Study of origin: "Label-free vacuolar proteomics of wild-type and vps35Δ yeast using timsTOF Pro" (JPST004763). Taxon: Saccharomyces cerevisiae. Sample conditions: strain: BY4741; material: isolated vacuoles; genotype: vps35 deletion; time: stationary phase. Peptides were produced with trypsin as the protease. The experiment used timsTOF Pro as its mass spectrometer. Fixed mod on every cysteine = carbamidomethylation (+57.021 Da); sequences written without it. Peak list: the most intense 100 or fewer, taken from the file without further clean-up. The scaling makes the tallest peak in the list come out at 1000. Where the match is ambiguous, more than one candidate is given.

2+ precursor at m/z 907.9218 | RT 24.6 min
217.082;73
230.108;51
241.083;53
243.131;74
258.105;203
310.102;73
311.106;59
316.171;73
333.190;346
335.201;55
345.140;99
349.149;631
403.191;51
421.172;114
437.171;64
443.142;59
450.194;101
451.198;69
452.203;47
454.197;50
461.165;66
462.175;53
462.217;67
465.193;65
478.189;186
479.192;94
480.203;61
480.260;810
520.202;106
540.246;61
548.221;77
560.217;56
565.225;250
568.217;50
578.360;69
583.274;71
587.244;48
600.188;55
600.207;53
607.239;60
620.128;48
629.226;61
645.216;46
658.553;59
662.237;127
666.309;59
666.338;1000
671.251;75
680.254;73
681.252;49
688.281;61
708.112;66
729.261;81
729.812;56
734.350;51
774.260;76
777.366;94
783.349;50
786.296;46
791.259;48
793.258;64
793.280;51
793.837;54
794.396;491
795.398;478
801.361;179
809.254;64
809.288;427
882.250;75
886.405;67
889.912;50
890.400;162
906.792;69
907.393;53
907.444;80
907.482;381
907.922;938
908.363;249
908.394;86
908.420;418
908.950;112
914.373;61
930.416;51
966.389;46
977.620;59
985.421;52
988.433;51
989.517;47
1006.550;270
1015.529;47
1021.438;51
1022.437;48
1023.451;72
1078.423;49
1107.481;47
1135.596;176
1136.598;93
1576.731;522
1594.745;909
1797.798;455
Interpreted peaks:
y2 +WK	333.190
y3 +F	480.260
y4 +W	666.338
y5 +Q	794.396
y7 +VI	1006.550
y8 +E	1135.596
y12	1594.745
b3 +GYQ	349.149
b4 +E	478.189
b5 +S	565.225
b6 +D	680.254
b7 +E	809.288
b9 +VI	1021.438
y2-17	316.171
y5-17	777.366
y7-17	989.517
y12-18	1576.731
b4-17	461.165
b6-18	662.237
a4	450.194
precursor^2	907.922
internal-ES	217.082
internal-QES	345.140
internal-YQE	421.172
b4 iso1	479.192
b6 iso1	681.252
y5 iso1	795.398
precursor^2 iso1	908.420
b9 iso1	1022.437
y8 iso1	1136.598
ID: GYQESDEVIQWFWK
ID confidence: 99%
Mods: none
Calculated monoisotopic mass: 1813.8312 Da
Precursor error: -1.2 ppm
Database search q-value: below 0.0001
Observed mass: 1813.829 Da
Stretches of unproven order: G1-Y2, V8-I9, W13-K14